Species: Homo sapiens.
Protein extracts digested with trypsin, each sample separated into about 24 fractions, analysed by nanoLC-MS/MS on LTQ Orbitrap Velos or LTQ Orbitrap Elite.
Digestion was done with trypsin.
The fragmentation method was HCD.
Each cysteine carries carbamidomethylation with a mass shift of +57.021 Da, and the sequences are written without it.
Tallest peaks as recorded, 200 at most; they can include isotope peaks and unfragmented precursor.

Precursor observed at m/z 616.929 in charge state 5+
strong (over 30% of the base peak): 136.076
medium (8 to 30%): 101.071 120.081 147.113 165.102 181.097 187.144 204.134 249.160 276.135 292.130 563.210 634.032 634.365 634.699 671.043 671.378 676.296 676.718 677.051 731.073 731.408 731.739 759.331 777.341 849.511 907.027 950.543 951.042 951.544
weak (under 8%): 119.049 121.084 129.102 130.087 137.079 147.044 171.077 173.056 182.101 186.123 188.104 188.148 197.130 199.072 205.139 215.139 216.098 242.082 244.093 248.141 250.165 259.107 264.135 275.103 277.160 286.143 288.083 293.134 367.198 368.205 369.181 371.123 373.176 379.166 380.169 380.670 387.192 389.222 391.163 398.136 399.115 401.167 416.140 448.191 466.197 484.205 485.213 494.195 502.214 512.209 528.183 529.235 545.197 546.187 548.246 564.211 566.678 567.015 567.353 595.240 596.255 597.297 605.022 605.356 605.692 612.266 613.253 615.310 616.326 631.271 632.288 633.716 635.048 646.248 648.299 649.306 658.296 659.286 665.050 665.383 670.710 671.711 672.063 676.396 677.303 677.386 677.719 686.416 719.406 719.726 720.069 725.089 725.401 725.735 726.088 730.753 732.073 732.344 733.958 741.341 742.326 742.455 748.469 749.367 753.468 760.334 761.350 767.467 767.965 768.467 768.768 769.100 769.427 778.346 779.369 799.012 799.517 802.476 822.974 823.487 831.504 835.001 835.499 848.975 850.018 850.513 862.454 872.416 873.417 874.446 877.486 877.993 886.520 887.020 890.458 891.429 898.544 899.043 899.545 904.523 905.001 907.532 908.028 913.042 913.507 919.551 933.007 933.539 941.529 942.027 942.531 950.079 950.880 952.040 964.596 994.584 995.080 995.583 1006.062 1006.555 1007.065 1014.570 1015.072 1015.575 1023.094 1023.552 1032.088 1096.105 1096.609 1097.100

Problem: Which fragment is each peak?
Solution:
101.071,Q immonium
120.081,F immonium
121.084,F immonium iso1
129.102,y1-H2O
130.087,y1-NH3
136.076,Y immonium
137.079,Y immonium iso1
147.113,y1
173.056,int DG
186.123,y2-H2O
187.144,int LT-CO
188.104,int QS-CO
188.148,int LT-CO iso1
197.130,int LT-H2O
204.134,y2
205.139,y2 iso1
215.139,int LT
216.098,int QS
244.093,int QD
248.141,a2
259.107,b2-NH3
264.135,int YQ-CO
276.135,b2
288.083,int DGD
292.130,int YQ
293.134,int YQ iso1
367.198,y3
368.205,y3 iso1
391.163,b3
401.167,int DGDL
416.140,int QDGD
545.197,b5-H2O
546.187,b5-NH3
563.210,b5
564.211,b5 iso1
566.678,y15^3
567.015,y15^3 iso1
567.353,y15^3 iso2
605.022,y16^3
605.356,y16^3 iso1
605.692,y16^3 iso2
634.032,y17^3
634.365,y17^3 iso1
634.699,y17^3 iso2
648.299,a6
649.306,a6 iso1
676.296,b6
676.718,y18^3
677.051,y18^3 iso1
677.386,y18^3 iso2
677.719,y18^3 iso3
731.073,y19^3
731.408,y19^3 iso1
731.739,y19^3 iso2
732.073,y19^3 iso3
759.331,b7-H2O
760.334,b7-H2O iso1
768.768,y20^3
769.100,y20^3 iso1
769.427,y20^3 iso2
777.341,b7
778.346,b7 iso1
849.511,y15^2
850.018,y15^2 iso1
850.513,y15^2 iso2
872.416,b8-H2O
873.417,b8-H2O iso1
907.027,y16^2
907.532,y16^2 iso1
908.028,y16^2 iso2
942.027,y17-NH3^2
942.531,y17-NH3^2 iso1
950.543,y17^2
951.042,y17^2 iso1
951.544,y17^2 iso2
952.040,y17^2 iso3
1006.062,y18-NH3^2
1006.555,y18-NH3^2 iso1
1007.065,y18-NH3^2 iso2
1014.570,y18^2
1015.072,y18^2 iso1
1015.575,y18^2 iso2
1096.105,y19^2
1096.609,y19^2 iso1

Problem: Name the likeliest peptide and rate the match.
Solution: FQDGDLTLYQSN[Deamidated]TILRHLGRTLGLYGK
Confidence in the match: confident, 99%